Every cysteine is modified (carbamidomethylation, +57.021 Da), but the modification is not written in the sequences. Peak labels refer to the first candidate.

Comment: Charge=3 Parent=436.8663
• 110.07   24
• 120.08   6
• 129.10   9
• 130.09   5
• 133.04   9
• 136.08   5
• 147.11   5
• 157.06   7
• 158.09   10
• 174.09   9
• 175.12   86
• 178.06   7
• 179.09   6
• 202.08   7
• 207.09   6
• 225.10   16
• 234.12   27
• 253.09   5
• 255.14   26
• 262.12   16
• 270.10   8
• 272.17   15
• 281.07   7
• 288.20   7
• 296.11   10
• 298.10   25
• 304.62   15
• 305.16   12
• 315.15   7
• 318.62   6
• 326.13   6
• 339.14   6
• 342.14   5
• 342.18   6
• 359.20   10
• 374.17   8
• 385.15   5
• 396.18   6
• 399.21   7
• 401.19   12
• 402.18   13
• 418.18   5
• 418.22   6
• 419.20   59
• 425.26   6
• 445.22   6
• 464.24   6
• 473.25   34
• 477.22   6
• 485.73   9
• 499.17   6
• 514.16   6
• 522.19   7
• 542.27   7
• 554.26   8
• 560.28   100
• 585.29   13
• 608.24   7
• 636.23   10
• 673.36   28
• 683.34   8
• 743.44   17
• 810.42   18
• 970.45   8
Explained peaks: 110.07 -> imm H, 133.04 -> imm C(cam), 158.09 -> y1-NH3, 174.09 -> a2, 175.12 -> y1, 202.08 -> b2, 207.09 -> internal-SH-H2O, 225.10 -> internal-SH, 255.14 -> y2-NH3, 270.10 -> internal-HC-CO, 272.17 -> y2, 298.10 -> internal-HC, 318.62 -> b5^2, 339.14 -> b3, 342.18 -> y3-NH3, 359.20 -> y3, 473.25 -> y4, 477.22 -> y8-NH3^2, 485.73 -> y8^2, 499.17 -> b4, 522.19 -> internal-SHCH, 542.27 -> y5-H2O, 554.26 -> y9^2, 560.28 -> y5, 608.24 -> a5, 636.23 -> b5, 673.36 -> y6, 810.42 -> y7, 970.45 -> y8
Proposed peptide: NSHCHLSNSPR [very strong]
Molecular formula: C51H81N21O18S
Precursor mass error: -1.4 ppm
Explained intensity: 60%
Cleavages seen: 9 of 10
Source protein: Laminin subunit alpha-4 (LAMA4, Q16363)
Protein positions: 1454-1464
Residues the ladder does not order: N1-S2

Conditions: Sample origin: Homo sapiens. Recorded for this sample: clinical group: histologically normal; time: adult; material: prostate; extract: basic reversed-phase peptide fractionation; method: basic reversed-phase fractionation, LTQ Orbitrap Elite; fraction: 14. The enzyme used for digestion was trypsin. Fragmented by HCD.